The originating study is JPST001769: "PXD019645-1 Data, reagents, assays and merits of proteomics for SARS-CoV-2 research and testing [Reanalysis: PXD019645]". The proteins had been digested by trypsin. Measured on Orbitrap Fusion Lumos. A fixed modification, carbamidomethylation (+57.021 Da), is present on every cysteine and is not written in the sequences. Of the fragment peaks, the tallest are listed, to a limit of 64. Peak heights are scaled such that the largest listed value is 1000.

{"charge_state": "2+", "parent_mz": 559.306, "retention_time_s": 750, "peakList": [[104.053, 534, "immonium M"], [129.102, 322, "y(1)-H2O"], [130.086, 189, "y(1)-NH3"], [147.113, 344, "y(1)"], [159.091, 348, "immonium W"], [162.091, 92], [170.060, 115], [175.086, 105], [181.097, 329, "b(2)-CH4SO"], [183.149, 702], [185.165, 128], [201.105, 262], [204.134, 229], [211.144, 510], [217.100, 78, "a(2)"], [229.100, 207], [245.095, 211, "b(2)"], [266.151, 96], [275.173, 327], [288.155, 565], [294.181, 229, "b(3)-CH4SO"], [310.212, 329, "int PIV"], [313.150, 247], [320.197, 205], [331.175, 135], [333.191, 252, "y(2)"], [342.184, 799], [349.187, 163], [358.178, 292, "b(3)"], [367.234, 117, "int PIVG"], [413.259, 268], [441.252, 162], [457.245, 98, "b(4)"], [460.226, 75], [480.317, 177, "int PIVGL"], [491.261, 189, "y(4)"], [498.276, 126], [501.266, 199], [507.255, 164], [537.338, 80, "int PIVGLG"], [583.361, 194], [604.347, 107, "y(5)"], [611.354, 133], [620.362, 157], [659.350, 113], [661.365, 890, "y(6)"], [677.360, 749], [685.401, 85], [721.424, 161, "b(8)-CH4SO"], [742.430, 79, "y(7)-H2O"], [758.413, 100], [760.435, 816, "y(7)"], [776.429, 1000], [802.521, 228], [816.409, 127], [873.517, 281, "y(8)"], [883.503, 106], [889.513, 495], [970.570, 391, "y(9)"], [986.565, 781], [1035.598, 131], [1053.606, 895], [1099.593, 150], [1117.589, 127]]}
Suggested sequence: M[+15.9949]PIVGLGTWK
P(correct): 75%
Alternative assignments: MPIVGLGTW[+15.9949]K - 20%
The doubt is over which residue is modified.